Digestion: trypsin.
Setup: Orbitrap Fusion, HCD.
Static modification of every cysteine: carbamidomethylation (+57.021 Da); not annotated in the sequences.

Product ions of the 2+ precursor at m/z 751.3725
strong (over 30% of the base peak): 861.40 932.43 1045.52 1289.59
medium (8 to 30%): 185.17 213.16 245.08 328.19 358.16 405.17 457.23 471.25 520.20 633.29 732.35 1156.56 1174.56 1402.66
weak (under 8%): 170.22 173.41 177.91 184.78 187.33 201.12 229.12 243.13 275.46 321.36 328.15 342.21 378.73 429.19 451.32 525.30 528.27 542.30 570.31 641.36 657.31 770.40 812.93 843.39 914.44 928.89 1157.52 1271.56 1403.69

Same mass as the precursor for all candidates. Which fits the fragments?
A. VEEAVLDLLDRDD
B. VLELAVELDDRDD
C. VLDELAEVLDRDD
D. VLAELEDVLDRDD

C, namely VLDELAEVLDRDD. Matching b and y ions: 10 for A, 6 for B, 16 for C and 8 for D.

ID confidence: near certain, 99%
Ions assigned: 185.17 (a(2)); 201.12 (int(LD-CO)); 213.16 (b(2)); 229.12 (int(LD)); 243.13 (int(EL)); 245.08 (int(DE)); 328.19 (b(3)); 358.16 (int(LDE)); 405.17 (y(3)); 457.23 (b(4)); 471.25 (int(LDEL)); 520.20 (y(4)); 570.31 (b(5)); 633.29 (y(5)); 641.36 (b(6)); 732.35 (y(6)); 770.40 (b(7)); 843.39 (y(7)-H2O); 861.40 (y(7)); 932.43 (y(8)); 1045.52 (y(9)); 1156.56 (y(10)-H2O); 1157.52 (y(10)-NH3); 1174.56 (y(10)); 1289.59 (y(11)); 1402.66 (y(12))